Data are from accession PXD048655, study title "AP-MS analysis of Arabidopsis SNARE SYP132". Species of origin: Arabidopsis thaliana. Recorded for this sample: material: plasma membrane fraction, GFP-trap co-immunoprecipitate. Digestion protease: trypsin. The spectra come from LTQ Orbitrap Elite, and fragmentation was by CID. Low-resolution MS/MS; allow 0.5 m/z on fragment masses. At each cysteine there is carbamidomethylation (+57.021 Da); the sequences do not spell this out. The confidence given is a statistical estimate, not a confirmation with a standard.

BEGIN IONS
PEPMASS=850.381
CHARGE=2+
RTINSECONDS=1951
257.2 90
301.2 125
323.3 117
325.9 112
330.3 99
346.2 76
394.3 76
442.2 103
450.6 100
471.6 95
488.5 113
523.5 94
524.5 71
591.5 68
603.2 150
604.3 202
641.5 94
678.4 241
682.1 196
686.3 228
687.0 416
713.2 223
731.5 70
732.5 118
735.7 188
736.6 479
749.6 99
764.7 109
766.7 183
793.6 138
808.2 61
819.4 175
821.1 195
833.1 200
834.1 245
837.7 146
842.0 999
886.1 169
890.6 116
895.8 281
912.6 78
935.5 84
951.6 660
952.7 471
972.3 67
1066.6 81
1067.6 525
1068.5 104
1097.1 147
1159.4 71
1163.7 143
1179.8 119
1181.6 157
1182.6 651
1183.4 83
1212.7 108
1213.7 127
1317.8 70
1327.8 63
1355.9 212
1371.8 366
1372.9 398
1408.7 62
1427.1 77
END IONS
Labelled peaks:
m/z 951.6: y9+
m/z 952.7: y9+ isotope
m/z 1371.8: y12+
m/z 766.7: y6+
m/z 1181.6: y11+
m/z 603.2: y5+
m/z 837.7: y7+
m/z 1163.7: y11-H2O+
m/z 793.6: y14++
m/z 301.2: a4+
m/z 488.5: y4+
m/z 1212.7: b12+
m/z 257.2: y2-H2O+
m/z 1066.6: y10+
m/z 731.5: b7-H2O+
m/z 591.5: y11++
m/z 1408.7: b14-NH3+
Likeliest peptide: GGDVW[Trp->Kynurenin]DDGGAYDNVKK [highly likely, 90%]
PTMs: oxidation to kynurenine on W5
Elemental formula: C72H106N20O28
Monoisotopic mass: 1698.7485 Da
Explained intensity: 26%
Measured neutral mass: 1698.747 Da